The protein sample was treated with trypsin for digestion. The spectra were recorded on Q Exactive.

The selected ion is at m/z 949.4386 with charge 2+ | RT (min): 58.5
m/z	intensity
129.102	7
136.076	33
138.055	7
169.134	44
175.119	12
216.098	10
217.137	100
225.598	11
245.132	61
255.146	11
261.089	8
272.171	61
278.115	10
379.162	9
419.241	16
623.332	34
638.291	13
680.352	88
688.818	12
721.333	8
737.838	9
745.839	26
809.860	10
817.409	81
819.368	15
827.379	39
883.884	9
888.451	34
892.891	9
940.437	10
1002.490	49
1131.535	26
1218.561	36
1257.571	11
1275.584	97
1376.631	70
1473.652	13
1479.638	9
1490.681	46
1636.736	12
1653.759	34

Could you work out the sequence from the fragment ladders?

The neutral mass calculated from the precursor m/z 949.4386 and charge 2+ is 1896.863 Da.

Here is the y series, read from the C-terminus and starting from water plus a proton (19.018):
y1 175.119: +156.101 = R
y2 272.171: +97.052 = P
y3 419.241: +147.070 = F
y5 623.332: +204.091 = maybe F + G; order not shown
y6 680.352: +57.020 = G
y7 817.409: +137.057 = H
y8 888.451: +71.042 = A
y9 1002.490: +114.039 = N
y10 1131.535: +129.045 = E
y11 1218.561: +87.026 = S
y12 1275.584: +57.023 = G
y13 1376.631: +101.047 = T
y14 1490.681: +114.050 = N
y15 1653.759: +163.078 = Y
From the end of the y ladder to the whole peptide (MH+): 244.11 = maybe F + P, or L/I + M; order not shown

b fragments, read from the N-terminus, starting with one proton (1.007):
b2 245.132: +244.125 = maybe F + P, or L/I + M; order not shown
b? 1479.638: +1234.506 = a gap, not read here
MH+ less water exceeds the last b ion by 400.22, corresponding to a gap, not read here

Together the steps give <gap 244.125>YNTGSENAHG<gap 204.091>FPR, with each open stretch written as its mass.

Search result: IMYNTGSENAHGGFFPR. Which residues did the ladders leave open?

IM accounts for the 244.125 gap (calc. 244.125).
GF accounts for the 204.091 gap (calc. 204.090).
The peptide's calculated mass is 1896.858 Da.

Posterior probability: 99%
Assigned peaks:
136.08 → immonium Y
175.12 → y_1
216.10 → int. NT
217.14 → a_2
245.13 → b_2
255.15 → y_2-NH3
272.17 → y_2
278.12 → int. YN
379.16 → int. YNT
419.24 → y_3
623.33 → y_5
638.29 → y_12^2
680.35 → y_6
688.82 → y_13^2
745.84 → y_14^2
817.41 → y_7
827.38 → y_15^2
883.88 → y_16-H2O^2
888.45 → y_8
892.89 → y_16^2
940.44 → precursor-H2O^2
1002.49 → y_9
1131.54 → y_10
1218.56 → y_11
1257.57 → y_12-H2O
1275.58 → y_12
1376.63 → y_13
1473.65 → y_14-NH3
1479.64 → b_14
1490.68 → y_14
1636.74 → y_15-NH3
1653.76 → y_15